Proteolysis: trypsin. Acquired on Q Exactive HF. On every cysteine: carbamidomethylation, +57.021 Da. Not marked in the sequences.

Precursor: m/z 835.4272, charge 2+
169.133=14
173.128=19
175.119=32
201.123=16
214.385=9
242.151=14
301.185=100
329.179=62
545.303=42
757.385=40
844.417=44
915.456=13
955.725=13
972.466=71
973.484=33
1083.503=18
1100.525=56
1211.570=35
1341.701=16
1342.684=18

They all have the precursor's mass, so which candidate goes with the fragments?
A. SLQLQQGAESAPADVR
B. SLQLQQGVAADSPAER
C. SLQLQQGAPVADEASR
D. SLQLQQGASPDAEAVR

Which one? D, SLQLQQGASPDAEAVR. Matched b and y ions: 8 for A, 7 for B, 8 for C and 10 for D.

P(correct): 99%
Assignments: 301.185 [a3]; 972.466 [y10]; 329.179 [b3]; 1100.525 [y11]; 844.417 [y8]; 545.303 [y5]; 757.385 [y7]; 1211.570 [y12-NH3]; 175.119 [y1]; 173.128 [a2]; 1083.503 [y11-NH3]; 1341.701 [y13]; 201.123 [b2]; 242.151 [internal LQ]; 915.456 [y9]